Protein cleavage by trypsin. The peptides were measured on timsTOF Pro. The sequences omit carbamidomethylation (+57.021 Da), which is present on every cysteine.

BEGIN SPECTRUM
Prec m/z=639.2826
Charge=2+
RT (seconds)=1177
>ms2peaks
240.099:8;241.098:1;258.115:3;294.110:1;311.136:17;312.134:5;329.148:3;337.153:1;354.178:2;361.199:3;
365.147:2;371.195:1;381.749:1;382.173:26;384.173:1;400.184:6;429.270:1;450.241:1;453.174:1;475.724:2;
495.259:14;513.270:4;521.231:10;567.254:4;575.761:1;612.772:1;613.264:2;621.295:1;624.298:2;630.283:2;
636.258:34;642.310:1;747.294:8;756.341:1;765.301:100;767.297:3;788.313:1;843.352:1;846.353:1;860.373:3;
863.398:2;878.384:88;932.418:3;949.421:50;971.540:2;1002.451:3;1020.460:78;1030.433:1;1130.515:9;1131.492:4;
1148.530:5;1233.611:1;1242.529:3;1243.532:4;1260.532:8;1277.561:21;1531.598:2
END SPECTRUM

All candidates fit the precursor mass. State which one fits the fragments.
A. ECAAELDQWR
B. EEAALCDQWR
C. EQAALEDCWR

C, peptide EQAALEDCWR. b and y ion matches: 2 for A, 2 for B and 12 for C.

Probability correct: 0.99
What each peak is: b2-H2O = 240.099; b3-H2O = 311.136; b3 = 329.148; y2 = 361.199; b4-H2O = 382.173; b4 = 400.184; b5-H2O = 495.259; b5 = 513.270; y3 = 521.231; b6-H2O = 624.298; prec-H2O²⁺ = 630.283; y4 = 636.258; b6 = 642.310; y5-H2O = 747.294; y5 = 765.301; y6-H2O = 860.373; y6 = 878.384; y7 = 949.421; y8-H2O = 1002.451; y8 = 1020.460; y9-H2O = 1130.515; y9-NH3 = 1131.492; y9 = 1148.530; prec = 1277.561